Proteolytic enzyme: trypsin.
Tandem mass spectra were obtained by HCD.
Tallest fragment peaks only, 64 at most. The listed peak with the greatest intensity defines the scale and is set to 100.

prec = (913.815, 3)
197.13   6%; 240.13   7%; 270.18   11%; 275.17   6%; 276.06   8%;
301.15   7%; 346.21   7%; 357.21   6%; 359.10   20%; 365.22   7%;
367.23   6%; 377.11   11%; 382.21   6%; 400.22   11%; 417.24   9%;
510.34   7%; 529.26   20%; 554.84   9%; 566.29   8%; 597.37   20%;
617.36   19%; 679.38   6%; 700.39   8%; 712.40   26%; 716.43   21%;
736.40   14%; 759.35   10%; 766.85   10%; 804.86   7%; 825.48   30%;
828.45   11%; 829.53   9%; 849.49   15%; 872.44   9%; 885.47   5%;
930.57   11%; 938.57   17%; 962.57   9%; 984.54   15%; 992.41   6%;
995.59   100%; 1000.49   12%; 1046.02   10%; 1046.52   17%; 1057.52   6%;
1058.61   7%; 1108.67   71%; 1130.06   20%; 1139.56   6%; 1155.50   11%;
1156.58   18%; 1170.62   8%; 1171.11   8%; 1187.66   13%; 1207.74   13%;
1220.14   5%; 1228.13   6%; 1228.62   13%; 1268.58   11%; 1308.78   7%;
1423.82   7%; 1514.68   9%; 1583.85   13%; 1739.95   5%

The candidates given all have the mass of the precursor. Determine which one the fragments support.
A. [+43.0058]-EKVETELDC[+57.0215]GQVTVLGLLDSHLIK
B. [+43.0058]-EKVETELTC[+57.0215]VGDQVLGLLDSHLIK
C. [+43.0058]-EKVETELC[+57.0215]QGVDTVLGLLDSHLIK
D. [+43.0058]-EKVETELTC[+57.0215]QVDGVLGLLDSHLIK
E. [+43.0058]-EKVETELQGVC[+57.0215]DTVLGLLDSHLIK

E.

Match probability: 99%
Ions assigned:
  995.59 y9
  1108.67 y10
  825.48 y7
  712.40 y6
  597.37 y5
  529.26 b4
  359.10 internal-C[+57.0215]DT-H2O
  1156.58 b10
  938.57 y8
  1207.74 y11
  1583.85 y14
  1000.49 b8
  377.11 internal-C[+57.0215]DT
  400.22 b3
  270.18 internal-VLG
  759.35 b6
  766.85 b13++
  872.44 b7
  554.84 y10++
  1514.68 b13-H2O
  276.06 internal-C[+57.0215]D
  1170.62 y21++
  1308.78 y12
  510.34 y4
  301.15 b2
  1423.82 y13
  357.21 internal-KVE
  382.21 b3-H2O
  1057.52 b9
  1139.56 b10-NH3
  1739.95 y16
  1220.14 y22++